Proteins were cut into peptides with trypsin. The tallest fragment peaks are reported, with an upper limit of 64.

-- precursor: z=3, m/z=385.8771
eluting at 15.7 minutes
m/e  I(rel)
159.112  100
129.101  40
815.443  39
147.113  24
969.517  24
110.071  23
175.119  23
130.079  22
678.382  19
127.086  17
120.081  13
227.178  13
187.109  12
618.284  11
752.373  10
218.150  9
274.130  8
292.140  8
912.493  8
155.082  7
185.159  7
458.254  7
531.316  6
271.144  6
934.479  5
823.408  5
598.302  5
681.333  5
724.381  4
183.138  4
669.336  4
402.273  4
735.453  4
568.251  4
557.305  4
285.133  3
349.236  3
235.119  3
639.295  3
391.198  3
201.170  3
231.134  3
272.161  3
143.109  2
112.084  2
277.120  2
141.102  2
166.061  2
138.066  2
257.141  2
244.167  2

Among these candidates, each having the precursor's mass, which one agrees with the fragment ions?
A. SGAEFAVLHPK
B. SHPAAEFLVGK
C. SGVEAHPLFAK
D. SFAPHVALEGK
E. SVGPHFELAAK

E = SVGPHFELAAK. The number of matched b and y ions is 2 for A, 1 for B, 3 for C, 1 for D and 9 for E.

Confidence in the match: 99%
Peak assignments: a2 (159.112); y1-H2O (129.101); y7 (815.443); y1 (147.113); y9 (969.517); immonium H (110.071); y6 (678.382); GP-CO internal (127.086); immonium F (120.081); b2 (187.109); y2 (218.150); GPH internal (292.140); y8 (912.493); GP internal (155.082); y5 (531.316); y4 (402.273); HF internal (285.133); PH internal (235.119); y3-NH3 (272.161); FE internal (277.120); HF-CO internal (257.141)